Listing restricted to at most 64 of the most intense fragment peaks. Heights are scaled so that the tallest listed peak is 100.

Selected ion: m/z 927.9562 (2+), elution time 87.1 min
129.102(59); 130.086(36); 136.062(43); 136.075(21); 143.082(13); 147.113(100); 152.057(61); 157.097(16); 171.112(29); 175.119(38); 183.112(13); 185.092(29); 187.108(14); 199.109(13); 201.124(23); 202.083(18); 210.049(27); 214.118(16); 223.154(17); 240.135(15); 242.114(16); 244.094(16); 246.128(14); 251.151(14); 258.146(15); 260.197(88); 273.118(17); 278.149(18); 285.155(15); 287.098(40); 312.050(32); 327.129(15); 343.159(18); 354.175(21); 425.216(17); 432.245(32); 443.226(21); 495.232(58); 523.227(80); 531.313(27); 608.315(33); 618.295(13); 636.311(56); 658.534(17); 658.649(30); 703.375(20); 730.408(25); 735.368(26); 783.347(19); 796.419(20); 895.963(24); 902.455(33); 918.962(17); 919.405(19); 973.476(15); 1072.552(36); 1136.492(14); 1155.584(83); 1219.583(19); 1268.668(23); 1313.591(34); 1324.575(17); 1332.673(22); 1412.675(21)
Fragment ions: [(129.10, "y1-H2O+"), (130.09, "y1-NH3+"), (147.11, "y1+"), (244.09, "internal-AGD"), (260.20, "y2+"), (287.10, "b3+"), (343.16, "internal-VAGD"), (432.25, "y4+"), (443.23, "y10-NH3++"), (495.23, "a5+"), (523.23, "b5+"), (531.31, "y5+"), (608.32, "a6+"), (618.30, "b6-H2O+"), (636.31, "b6+"), (703.38, "y15-CH4SO++"), (730.41, "y8+"), (735.37, "y15++"), (783.35, "b7+"), (902.46, "y10+"), (918.96, "precursor-H2O++"), (973.48, "y11+"), (1072.55, "y12+"), (1219.58, "y13+"), (1324.58, "b14+"), (1332.67, "y14+")]
Suggested sequence: GNDVHIM(+15.99)VAGDGAAVGDLK
Probability: 99%
Lower-ranked matches: none in contention
Modifications: oxidation on M7
Chemical formula: C77H127N23O28S
Mass error: +2.0 ppm
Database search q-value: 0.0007
Protein match: Peptidase M16 N-terminal domain-containing protein (ucr-2.3, Q9TZ33)
Neutral mass: 1853.898 Da
Residues the ladder does not order: G1-D3, G10-D11, G12-A14, G16-D17

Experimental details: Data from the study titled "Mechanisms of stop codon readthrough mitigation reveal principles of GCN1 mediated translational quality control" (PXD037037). Species in the dataset: Caenorhabditis elegans and Homo sapiens. Cleavage enzyme: trypsin. Instrument used: Q Exactive HF. Fragmentation used: HCD.